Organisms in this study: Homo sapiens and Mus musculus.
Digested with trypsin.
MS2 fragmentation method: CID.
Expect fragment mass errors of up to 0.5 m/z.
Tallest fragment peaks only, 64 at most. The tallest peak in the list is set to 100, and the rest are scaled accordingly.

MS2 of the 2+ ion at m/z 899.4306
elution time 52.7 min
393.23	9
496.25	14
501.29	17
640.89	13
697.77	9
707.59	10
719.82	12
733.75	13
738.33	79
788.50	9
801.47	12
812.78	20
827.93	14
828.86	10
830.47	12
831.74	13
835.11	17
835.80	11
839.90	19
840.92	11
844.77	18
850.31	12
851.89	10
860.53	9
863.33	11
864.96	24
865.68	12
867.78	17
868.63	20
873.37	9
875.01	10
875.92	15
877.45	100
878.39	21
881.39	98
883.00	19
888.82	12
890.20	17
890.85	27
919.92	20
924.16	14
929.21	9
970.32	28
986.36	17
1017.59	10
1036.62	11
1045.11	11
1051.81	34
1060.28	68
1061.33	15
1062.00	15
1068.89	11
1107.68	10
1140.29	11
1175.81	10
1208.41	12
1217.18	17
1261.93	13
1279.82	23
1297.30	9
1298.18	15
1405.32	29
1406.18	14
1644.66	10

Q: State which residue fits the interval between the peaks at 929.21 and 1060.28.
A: The spacing comes out at 131.07. That corresponds to methionine (M), residue mass 131.04.

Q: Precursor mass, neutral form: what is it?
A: Take the m/z, subtract 1.00728, multiply what remains by 2, and you get 1796.847 Da.

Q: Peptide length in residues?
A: The peptide has 13 residues.

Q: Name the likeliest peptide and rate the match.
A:
- (tmt)-YTEDMTPTEQTPR (0.98)

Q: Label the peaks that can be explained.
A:
393.23 b1
501.29 y4
738.33 b4
890.20 precursor-H2O 2+
929.21 y8
970.32 b6
1060.28 y9
1061.33 y9 13C
1297.30 b9
1405.32 y12
1406.18 y12 13C

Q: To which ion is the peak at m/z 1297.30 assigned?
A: m/z 1297.30 corresponds to b9, i.e. the first 9 residues (YTEDMTPTE), charge 1+.